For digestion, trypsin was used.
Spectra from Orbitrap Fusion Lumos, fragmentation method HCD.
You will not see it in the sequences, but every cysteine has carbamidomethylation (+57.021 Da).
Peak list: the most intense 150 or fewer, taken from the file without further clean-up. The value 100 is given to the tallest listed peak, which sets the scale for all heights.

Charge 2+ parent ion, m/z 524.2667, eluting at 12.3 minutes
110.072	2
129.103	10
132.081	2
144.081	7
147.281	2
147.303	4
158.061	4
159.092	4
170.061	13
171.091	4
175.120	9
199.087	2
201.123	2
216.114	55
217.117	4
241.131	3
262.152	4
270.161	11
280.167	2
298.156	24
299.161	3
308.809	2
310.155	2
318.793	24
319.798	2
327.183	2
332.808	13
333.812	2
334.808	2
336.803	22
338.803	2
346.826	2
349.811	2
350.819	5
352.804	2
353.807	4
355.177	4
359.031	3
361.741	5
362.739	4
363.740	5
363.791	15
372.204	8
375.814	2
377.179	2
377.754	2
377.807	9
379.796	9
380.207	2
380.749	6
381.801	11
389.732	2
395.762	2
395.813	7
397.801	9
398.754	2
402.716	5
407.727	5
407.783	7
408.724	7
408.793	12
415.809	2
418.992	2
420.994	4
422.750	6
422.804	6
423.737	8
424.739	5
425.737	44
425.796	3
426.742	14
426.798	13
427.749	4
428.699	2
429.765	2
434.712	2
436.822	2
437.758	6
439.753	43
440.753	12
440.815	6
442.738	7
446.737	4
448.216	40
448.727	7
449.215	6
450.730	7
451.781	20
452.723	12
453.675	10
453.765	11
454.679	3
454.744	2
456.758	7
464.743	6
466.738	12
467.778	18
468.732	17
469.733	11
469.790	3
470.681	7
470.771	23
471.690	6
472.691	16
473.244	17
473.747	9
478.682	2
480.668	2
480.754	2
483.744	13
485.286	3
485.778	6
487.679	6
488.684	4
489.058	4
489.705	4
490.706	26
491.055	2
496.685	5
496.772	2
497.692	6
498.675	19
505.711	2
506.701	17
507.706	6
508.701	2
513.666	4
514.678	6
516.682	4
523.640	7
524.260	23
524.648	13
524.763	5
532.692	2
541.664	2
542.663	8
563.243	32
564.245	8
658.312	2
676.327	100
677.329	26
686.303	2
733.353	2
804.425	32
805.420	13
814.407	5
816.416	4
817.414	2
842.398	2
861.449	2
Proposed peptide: none found